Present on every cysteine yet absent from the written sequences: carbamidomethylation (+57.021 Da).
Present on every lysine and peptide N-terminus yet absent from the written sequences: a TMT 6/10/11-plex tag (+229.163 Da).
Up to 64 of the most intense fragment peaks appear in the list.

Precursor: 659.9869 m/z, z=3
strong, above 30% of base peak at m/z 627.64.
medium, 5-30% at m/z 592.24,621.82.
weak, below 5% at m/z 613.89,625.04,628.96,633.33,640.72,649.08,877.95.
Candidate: AGS[Phospho]RDAAQERPSGPGGR (confidence 0.40) / AGSRDAAQERPS[Phospho]GPGGR (confidence 0.15) / another sequence or form (confidence 0.45)
Ion assignments (top candidate):
y12++ 592.24
p-H3PO4+++ 627.64

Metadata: Organism(s): Mus musculus. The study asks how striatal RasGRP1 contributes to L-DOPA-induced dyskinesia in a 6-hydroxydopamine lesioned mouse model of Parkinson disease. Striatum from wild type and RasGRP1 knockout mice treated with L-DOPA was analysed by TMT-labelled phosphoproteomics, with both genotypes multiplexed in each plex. Striatum lysed in RIPA, acetone precipitated, reduced/alkylated, trypsin digested, TMT labelled and pooled; phosphopeptides enriched with Fe-NTA; nanoLC on PepMap C18 (240 min gradient), Orbitrap Fusion SPS-MS3. The sample: material: striatum; treatment: L-DOPA; extract: phosphopeptide enrichment (Fe-NTA). Protease for the digest: trypsin. The spectra come from Orbitrap Fusion, and fragmentation was by CID. Fragment tolerance: 0.5 m/z.